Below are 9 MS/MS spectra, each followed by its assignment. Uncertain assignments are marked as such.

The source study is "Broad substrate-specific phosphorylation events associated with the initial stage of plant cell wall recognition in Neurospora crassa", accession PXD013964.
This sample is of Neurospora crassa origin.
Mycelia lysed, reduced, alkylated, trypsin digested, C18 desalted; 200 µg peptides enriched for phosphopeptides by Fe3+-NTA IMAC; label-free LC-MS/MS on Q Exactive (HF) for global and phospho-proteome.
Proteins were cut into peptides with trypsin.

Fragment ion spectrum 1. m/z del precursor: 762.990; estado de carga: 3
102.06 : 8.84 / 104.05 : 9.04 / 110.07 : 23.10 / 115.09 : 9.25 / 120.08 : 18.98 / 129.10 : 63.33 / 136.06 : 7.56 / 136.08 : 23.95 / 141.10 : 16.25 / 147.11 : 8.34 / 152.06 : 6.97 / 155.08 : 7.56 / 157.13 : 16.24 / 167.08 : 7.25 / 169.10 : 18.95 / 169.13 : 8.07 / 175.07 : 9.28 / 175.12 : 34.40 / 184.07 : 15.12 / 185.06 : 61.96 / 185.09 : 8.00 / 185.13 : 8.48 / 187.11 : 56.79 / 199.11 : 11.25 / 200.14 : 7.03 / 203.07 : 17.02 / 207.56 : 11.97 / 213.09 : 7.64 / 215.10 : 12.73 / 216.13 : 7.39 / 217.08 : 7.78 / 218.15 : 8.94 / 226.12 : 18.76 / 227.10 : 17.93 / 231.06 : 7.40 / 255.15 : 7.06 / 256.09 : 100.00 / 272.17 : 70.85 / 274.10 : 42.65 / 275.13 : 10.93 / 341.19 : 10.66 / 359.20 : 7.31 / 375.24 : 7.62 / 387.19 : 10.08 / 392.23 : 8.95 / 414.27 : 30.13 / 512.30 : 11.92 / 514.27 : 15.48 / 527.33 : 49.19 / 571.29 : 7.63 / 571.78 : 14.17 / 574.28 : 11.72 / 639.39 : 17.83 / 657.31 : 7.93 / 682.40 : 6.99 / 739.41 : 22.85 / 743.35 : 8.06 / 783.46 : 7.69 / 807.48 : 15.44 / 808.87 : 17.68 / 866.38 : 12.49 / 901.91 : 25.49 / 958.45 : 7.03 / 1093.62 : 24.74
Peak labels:
256.09 → b3-H2O
272.17 → y2
185.06 → b2-H2O
187.11 → internal VD-CO
274.10 → b3
175.12 → y1
901.91 → y16-H3PO4 2+
808.87 → y14-H3PO4 2+
203.07 → b2
157.13 → internal AI-CO
514.27 → y9-H3PO4 2+
571.78 → y10-H3PO4 2+
215.10 → internal VD
866.38 → y15-H3PO4 2+
275.13 → y4-H2O 2+
341.19 → y3-H3PO4
387.19 → b4
175.07 → a2
104.05 → imm. M
392.23 → y7-H3PO4 2+
102.06 → imm. E
185.13 → internal AI
743.35 → y13-H3PO4 2+
783.46 → y7-H3PO4
231.06 → internal DD
359.20 → a4
255.15 → y2-NH3
958.45 → y17-H3PO4 2+
First choice: DSAIADMEVDDEDGTRKS[+79.9663]PR
Confidence: secure, 98%

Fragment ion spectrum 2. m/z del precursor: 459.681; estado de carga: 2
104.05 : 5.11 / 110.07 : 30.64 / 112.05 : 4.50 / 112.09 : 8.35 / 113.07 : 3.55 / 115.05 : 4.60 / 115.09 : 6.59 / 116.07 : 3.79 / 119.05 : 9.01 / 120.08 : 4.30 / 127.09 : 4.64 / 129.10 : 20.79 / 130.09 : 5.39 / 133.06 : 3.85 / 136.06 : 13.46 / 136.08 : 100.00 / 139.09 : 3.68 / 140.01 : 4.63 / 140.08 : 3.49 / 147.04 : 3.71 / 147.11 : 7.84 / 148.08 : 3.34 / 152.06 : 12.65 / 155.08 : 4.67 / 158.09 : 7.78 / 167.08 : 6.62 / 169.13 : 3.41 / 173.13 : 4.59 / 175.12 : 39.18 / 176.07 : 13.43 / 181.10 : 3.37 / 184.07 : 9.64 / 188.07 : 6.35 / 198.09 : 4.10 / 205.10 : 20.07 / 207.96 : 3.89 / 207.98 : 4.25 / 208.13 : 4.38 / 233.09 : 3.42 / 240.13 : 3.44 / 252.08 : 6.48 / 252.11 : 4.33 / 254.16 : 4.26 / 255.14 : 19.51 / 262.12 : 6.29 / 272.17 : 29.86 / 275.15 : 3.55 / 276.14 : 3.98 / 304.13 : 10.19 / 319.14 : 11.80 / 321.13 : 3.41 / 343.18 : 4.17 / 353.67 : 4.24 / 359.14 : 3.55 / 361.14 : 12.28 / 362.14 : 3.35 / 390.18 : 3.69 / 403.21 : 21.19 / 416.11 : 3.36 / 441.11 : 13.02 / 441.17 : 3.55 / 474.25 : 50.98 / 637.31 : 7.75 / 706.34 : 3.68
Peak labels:
136.08 → imm. Y
474.25 → y4
175.12 → y1
272.17 → y2
403.21 → y3
255.14 → y2-NH3
184.07 → b3-H3PO4
112.09 → imm. R-NH3
158.09 → y1-NH3
637.31 → y5
104.05 → imm. M
115.05 → b2
254.16 → y2-H2O
353.67 → y6-H3PO4 2+
706.34 → y6-H3PO4
First choice: GGS[+79.9663]YAMPR
Confidence: secure, 99%

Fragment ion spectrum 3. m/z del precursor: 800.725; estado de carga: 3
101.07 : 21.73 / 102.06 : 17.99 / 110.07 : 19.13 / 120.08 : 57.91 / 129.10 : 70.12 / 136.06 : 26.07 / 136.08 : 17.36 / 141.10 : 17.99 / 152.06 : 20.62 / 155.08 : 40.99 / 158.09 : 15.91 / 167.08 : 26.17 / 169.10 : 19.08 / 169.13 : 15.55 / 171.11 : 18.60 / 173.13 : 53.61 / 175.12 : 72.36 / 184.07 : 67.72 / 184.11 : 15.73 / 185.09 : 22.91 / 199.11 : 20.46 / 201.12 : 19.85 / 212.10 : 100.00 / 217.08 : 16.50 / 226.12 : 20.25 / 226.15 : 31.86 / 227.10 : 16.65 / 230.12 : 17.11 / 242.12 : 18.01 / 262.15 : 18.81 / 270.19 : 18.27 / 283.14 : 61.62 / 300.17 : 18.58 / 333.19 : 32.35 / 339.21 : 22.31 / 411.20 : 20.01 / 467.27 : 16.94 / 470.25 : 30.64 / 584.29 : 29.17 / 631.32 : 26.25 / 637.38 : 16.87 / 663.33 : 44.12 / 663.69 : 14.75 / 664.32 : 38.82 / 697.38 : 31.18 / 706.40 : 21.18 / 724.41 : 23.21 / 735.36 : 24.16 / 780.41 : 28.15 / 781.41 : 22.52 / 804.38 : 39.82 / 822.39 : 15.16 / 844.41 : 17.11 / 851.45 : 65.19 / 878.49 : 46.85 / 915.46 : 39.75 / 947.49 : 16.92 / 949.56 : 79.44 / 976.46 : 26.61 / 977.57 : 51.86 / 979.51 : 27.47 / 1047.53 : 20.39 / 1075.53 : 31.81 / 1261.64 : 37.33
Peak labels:
175.12 → y1
851.45 → y8-CH4SO
283.14 → internal PNA
977.57 → b10-H3PO4
878.49 → b9-H3PO4
663.33 → y12 2+
804.38 → b7-H2O
915.46 → y8
664.32 → b5
1261.64 → y12-CH4SO
333.19 → y3
1075.53 → b10
697.38 → y6
470.25 → y4
584.29 → y5
780.41 → y7-CH4SO
979.51 → y9-CH4SO
976.46 → b9
631.32 → y12-CH4SO 2+
735.36 → b6
724.41 → b7-H3PO4
339.21 → b3-H3PO4
101.07 → imm. Q
110.07 → imm. H
262.15 → y2
270.19 → b2
242.12 → internal SPG
844.41 → y7
467.27 → b4-H3PO4
637.38 → b6-H3PO4
158.09 → y1-NH3
822.39 → b7
First choice: RLS[+79.9663]QVASPGVPNAQAM[+15.9949]LNHASR
Confidence: secure, 99%

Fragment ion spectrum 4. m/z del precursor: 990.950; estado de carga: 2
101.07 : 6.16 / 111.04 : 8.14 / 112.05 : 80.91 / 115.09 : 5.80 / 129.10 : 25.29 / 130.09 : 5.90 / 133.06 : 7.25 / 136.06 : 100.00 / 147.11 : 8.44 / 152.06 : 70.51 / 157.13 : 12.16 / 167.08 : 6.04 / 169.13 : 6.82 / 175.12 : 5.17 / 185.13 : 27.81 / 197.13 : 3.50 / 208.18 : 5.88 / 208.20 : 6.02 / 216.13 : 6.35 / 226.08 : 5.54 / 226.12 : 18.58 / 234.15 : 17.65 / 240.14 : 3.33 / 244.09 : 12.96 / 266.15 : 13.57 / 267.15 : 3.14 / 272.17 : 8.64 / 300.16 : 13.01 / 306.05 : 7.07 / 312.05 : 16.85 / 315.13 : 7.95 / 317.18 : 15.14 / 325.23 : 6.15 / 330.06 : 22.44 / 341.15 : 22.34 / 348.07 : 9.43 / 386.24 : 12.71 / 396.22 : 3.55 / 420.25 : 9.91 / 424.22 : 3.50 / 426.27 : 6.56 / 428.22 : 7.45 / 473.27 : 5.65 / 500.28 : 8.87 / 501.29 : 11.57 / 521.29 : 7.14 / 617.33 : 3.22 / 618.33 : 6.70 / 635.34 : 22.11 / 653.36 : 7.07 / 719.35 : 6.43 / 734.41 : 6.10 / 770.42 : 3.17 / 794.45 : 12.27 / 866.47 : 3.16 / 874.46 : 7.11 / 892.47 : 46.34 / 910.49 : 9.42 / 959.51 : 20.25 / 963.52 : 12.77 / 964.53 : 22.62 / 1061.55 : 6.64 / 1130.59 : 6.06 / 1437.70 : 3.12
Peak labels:
185.13 → b2
129.10 → y1-H2O
635.34 → y6
959.51 → y9
234.15 → y2
300.16 → b3
157.13 → a2
420.25 → y4
147.11 → y1
428.22 → b4
521.29 → y5
216.13 → y2-H2O
101.07 → imm. Q
734.41 → y7
130.09 → y1-NH3
First choice: LADQPQDSS[+79.9663]PQVNTSVSK
Confidence: favoured, 65%
Close rivals: LADQPQDS[+79.9663]SPQVNTSVSK (outside chance, 35%)
The site of the modification is ambiguous.

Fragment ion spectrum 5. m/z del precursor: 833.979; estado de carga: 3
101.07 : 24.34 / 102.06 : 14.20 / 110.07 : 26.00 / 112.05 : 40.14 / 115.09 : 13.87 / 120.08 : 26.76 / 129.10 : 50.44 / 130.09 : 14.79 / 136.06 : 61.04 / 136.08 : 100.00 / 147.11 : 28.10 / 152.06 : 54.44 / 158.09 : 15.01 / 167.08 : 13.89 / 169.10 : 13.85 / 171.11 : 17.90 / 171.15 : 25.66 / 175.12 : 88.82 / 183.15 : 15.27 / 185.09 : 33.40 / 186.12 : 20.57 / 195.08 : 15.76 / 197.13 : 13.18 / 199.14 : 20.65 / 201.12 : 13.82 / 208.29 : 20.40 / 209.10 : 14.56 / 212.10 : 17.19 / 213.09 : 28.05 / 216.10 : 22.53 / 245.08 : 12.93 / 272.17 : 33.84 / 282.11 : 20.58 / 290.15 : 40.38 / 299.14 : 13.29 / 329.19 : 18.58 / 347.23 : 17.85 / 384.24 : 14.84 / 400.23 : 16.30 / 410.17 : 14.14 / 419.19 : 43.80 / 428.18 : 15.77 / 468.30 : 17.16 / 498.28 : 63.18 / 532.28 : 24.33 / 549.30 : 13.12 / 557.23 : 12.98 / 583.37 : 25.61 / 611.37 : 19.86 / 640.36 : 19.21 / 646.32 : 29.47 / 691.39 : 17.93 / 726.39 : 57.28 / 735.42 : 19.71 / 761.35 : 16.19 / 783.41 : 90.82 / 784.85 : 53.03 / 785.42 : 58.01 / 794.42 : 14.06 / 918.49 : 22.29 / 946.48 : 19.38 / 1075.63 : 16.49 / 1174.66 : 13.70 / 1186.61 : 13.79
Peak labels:
136.08 → imm. Y
783.41 → b8
175.12 → y1
498.28 → b5
726.39 → b7
419.19 → y3
290.15 → y2
646.32 → y5
583.37 → a6
532.28 → y4
918.49 → a9
611.37 → b6
946.48 → b9
761.35 → y6
158.09 → y1-NH3
384.24 → b4
102.06 → imm. E
First choice: RGAVNIDGYDS[+79.9663]DS[+79.9663]DNDNLEDR
Confidence: secure, 98%

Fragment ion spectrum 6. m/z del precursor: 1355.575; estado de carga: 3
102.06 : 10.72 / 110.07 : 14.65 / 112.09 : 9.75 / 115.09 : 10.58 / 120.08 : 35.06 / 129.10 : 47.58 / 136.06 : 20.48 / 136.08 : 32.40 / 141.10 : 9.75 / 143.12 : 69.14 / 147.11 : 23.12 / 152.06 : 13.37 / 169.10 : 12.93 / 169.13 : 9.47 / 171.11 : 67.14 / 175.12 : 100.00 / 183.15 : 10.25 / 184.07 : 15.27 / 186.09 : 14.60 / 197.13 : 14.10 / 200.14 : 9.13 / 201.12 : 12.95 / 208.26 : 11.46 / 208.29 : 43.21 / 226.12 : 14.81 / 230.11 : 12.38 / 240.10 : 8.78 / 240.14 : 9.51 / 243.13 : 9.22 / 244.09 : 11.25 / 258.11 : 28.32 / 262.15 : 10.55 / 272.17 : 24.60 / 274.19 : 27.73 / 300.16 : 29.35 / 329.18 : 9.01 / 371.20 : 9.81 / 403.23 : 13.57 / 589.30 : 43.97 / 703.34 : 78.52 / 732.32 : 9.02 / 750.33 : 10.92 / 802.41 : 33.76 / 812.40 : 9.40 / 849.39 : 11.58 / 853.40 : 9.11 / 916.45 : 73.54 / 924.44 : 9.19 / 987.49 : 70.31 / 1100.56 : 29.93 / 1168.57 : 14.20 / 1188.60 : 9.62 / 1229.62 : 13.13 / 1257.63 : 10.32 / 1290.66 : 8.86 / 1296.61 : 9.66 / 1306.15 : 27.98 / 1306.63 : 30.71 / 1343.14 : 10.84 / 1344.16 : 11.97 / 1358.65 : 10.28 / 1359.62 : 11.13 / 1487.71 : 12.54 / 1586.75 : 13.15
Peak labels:
175.12 → y1
703.34 → y6
916.45 → y8
987.49 → y9
143.12 → a2
171.11 → b2
589.30 → y5
802.41 → y7
136.08 → imm. Y
1100.56 → y10
300.16 → b3
274.19 → y2
110.07 → imm. H
186.09 → internal AN
403.23 → y3
1586.75 → y14
1229.62 → y11
1487.71 → y13
849.39 → b8
750.33 → b7
102.06 → imm. E
1358.65 → y12
371.20 → b4
112.09 → imm. R-NH3
243.13 → internal LE
732.32 → b7-H2O
First choice: GLEASYEVLGDPS[+79.9663]HS[+79.9663]EATSGSEDVEEELANVNGEEVR
Confidence: outside chance, 15%
Close rivals: GLEASYEVLGDPS[+79.9663]HSEATS[+79.9663]GSEDVEEELANVNGEEVR (outside chance, 15%); GLEASYEVLGDPS[+79.9663]HSEATSGS[+79.9663]EDVEEELANVNGEEVR (outside chance, 10%); GLEASYEVLGDPS[+79.9663]HSEAT[+79.9663]SGSEDVEEELANVNGEEVR (outside chance, 10%); none of these (uncertain, 50%)
The site of the modification is ambiguous.

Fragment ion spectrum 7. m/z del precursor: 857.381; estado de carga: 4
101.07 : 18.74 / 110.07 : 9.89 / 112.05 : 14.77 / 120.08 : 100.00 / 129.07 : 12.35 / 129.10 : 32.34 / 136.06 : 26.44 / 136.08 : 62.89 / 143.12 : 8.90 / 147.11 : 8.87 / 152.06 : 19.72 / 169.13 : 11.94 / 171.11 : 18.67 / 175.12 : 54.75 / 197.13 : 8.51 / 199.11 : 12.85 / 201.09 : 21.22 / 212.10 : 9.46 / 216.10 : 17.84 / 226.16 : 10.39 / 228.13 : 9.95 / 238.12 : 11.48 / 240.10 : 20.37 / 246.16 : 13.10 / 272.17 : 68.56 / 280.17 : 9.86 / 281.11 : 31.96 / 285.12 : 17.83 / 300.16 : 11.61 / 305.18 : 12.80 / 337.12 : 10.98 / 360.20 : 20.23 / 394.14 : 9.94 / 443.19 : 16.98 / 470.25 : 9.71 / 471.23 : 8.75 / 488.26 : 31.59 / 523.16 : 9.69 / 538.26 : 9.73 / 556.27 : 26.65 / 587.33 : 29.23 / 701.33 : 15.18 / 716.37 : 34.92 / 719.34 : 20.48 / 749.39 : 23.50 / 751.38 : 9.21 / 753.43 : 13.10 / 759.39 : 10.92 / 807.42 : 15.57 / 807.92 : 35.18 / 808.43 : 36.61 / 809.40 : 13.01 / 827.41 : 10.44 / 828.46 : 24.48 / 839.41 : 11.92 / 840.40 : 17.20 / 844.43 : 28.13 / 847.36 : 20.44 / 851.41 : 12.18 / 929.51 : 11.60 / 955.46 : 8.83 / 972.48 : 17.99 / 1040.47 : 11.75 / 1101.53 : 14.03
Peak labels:
136.08 → imm. Y
175.12 → y1
716.37 → y6
488.26 → y4
587.33 → y5
844.43 → y7
556.27 → b6-H3PO4
719.34 → b7-H3PO4
360.20 → y3
101.07 → imm. Q
972.48 → y8
216.10 → b2
285.12 → b3-H3PO4
443.19 → b5-H3PO4
1101.53 → y9
246.16 → y2
827.41 → y7-NH3
110.07 → imm. H
470.25 → y4-H2O
523.16 → b5-H2O
955.46 → y8-NH3
471.23 → y4-NH3
First choice: TNS[+79.9663]SAIYPTGSSMVNGHGNNQQEQQEVQNAR
Confidence: favoured, 70%
Close rivals: TNSS[+79.9663]AIYPTGSSMVNGHGNNQQEQQEVQNAR (outside chance, 15%); none of these (outside chance, 15%)
The site of the modification is ambiguous.

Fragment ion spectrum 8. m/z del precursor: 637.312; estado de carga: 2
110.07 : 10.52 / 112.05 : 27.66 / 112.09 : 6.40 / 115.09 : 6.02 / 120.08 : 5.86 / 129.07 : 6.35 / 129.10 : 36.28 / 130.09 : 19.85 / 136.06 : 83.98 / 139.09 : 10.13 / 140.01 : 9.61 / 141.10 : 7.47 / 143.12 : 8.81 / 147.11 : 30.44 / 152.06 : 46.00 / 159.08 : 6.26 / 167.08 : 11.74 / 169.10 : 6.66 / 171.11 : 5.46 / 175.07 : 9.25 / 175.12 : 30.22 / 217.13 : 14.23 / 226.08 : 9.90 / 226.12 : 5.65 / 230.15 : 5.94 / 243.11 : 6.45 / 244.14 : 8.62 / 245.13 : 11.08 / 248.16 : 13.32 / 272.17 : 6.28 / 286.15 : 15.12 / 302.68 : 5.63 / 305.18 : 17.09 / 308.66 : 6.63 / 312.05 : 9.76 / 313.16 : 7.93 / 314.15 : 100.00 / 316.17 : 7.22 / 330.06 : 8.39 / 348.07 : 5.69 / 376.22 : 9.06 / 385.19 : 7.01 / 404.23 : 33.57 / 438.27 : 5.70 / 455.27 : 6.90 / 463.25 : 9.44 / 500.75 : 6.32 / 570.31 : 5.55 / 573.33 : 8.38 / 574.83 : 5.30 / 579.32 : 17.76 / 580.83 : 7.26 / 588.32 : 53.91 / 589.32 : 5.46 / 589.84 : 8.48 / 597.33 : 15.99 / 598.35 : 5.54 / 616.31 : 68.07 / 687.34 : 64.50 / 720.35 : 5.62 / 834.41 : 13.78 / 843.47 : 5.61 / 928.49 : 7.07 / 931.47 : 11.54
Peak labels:
588.32 → prec-H3PO4 2+
129.10 → y1-H2O
147.11 → y1
130.09 → y1-NH3
305.18 → y3
248.16 → y2
463.25 → y5
376.22 → y4
244.14 → b2
313.16 → b3-H3PO4
928.49 → b10-H3PO4
112.09 → imm. R-NH3
230.15 → y2-H2O
First choice: RSS[+79.9663]LSSLSAGTK
Confidence: uncertain, 50%
Close rivals: RSSLS[+79.9663]SLSAGTK (outside chance, 30%); RSSLSS[+79.9663]LSAGTK (outside chance, 15%)
The site of the modification is ambiguous.

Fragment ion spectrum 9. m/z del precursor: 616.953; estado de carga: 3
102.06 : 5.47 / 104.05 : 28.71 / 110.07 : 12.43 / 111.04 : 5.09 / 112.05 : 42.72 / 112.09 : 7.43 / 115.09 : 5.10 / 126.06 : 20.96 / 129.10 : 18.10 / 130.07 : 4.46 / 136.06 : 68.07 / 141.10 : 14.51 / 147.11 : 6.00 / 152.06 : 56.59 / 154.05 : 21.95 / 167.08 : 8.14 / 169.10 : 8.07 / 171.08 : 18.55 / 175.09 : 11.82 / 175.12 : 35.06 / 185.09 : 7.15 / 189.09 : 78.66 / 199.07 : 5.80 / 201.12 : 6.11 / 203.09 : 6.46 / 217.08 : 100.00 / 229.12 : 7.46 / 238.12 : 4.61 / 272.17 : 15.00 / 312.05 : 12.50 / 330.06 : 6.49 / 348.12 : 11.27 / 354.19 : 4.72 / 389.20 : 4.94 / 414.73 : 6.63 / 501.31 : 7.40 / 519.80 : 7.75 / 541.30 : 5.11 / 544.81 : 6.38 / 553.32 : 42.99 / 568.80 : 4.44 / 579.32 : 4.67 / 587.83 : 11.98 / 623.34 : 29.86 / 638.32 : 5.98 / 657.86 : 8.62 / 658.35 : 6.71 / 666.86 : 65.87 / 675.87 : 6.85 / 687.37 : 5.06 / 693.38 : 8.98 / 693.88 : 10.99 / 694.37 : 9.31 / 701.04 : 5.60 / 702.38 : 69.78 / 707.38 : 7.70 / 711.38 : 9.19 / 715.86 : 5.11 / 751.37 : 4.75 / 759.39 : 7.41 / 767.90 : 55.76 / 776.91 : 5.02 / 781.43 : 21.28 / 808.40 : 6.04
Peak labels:
217.08 → b2
189.09 → a2
702.38 → y14-H3PO4 2+
666.86 → y13-H3PO4 2+
767.90 → y15-H3PO4 2+
553.32 → y10 2+
175.12 → y1
623.34 → y12-H3PO4 2+
104.05 → imm. M
781.43 → y7
141.10 → internal PA-CO
110.07 → imm. H
587.83 → y11-H3PO4 2+
175.09 → internal MA-CO
348.12 → b3
169.10 → internal PA
112.09 → imm. R-NH3
203.09 → internal MA
544.81 → y10-NH3 2+
201.12 → internal LS
199.07 → b2-H2O
102.06 → imm. E
715.86 → y13 2+
751.37 → y14 2+
First choice: SEMASAS[+79.9663]PARPALSHTR
Confidence: secure, 99%